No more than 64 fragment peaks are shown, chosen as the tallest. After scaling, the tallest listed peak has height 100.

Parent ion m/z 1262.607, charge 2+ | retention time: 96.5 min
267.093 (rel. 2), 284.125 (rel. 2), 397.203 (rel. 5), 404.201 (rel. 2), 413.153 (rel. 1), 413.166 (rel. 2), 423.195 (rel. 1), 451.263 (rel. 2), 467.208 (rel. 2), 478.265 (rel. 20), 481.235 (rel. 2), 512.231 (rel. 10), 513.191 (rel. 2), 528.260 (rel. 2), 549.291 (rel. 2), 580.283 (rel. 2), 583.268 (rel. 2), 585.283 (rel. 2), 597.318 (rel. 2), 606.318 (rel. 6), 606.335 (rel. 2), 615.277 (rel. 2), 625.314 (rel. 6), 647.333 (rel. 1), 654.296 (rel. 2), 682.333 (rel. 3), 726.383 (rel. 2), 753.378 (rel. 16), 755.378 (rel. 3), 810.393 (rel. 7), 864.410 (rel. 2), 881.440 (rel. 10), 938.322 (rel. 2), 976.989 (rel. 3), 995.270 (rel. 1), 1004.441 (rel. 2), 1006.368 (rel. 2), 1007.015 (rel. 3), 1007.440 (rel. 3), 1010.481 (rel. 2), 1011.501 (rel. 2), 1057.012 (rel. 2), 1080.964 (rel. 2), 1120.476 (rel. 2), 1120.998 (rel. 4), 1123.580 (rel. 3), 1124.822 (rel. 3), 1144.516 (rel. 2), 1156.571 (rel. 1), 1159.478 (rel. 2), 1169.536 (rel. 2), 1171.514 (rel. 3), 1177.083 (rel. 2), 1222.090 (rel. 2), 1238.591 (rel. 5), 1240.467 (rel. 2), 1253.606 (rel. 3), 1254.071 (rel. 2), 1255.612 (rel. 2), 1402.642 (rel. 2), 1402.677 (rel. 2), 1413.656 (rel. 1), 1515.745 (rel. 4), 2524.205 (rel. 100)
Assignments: 478.265: y4; 606.318: y6 +GA; 1007.015: y19++; 1156.571: y22++ +AEV; 284.125: b3 +DPA; 413.166: b4 +E; 512.231: b5 +V; 625.314: b6 +L; 682.333: b7 +G; 753.378: b8 +A; 810.393: b9 +G; 881.440: b10 +A; 1010.481: b11 +E; 1123.580: b12 +L; 1238.591: b13 +D; 864.410: y8-NH3; 1253.606: prec-H2O++; 2524.205: prec
Putative peptide: DPAEVLGAGAELDYLEQFGAPSFK
Est. probability: 99%
Mods: none
Formula: C115H170N26O38
Calculated mass: 2523.2169 Da
Explained intensity: 67%
Backbone bonds with an ion: 14 of 23
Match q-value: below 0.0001
Protein: TACC3 protein (TACC3, A6QL93)
Position in protein: 469-492
Organism: Bos taurus
Order not fixed by the main ion series: D1-P2, Y14-F18, G19-A20, P21-K24

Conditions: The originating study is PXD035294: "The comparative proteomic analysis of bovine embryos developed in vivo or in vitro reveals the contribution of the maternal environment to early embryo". Organism: Bos taurus. The sample: material: pool of 4 embryos; time: 4-6 cell stage. The protease here was trypsin. The instrument used was timsTOF.